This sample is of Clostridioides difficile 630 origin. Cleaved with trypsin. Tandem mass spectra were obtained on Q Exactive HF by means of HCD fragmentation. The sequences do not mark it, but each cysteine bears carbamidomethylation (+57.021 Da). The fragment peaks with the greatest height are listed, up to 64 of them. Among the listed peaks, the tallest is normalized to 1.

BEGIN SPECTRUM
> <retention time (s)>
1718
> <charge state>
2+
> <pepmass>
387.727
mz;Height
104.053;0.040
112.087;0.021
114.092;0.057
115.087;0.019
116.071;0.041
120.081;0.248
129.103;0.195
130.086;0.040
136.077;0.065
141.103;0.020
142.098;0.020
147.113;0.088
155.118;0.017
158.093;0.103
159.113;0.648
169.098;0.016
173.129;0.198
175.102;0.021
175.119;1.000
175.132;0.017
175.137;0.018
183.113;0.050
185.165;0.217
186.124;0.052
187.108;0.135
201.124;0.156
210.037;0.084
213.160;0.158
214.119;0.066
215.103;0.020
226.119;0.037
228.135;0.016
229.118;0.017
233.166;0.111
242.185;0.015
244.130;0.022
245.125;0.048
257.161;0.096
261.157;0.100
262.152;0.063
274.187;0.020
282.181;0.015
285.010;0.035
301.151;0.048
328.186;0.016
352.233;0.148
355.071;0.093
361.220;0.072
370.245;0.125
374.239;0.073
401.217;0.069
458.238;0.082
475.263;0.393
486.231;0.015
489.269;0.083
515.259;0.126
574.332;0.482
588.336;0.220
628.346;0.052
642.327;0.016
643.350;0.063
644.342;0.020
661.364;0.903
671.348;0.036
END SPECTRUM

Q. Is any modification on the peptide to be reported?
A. No, none.

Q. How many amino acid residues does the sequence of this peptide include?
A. The peptide is 7 residues long.

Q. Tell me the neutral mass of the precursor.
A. Evaluating 2 × (m/z − 1.00728) gives 773.439 Da.

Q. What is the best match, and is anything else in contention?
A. ISVNVSR
P(correct): 99%
Not ruled out: none

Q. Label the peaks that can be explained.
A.
  112.087 imm R-NH3
  158.093 y1-NH3
  159.113 internal SV-CO
  169.098 internal SV-H2O
  173.129 a2
  175.119 y1
  183.113 b2-H2O
  186.124 internal VN-CO
  187.108 internal SV
  201.124 b2
  214.119 internal VN
  245.125 y2-NH3
  262.152 y2
  282.181 b3-H2O
  301.151 internal SVN
  361.220 y3
  458.238 y4-NH3
  475.263 y4
  574.332 y5
  643.350 y6-H2O
  644.342 y6-NH3
  661.364 y6

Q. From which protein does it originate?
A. Signaling protein (CD630_05220, Q188W7), residues 870 to 876 (other genes whose proteins hold it: 2).

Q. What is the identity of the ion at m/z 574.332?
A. It is y5 at m/z 574.332: the last 5 residues (VNVSR), charge 1+.

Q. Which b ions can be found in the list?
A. b2.

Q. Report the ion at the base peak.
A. m/z 175.119 is y1: the last residue (R), charge 1+.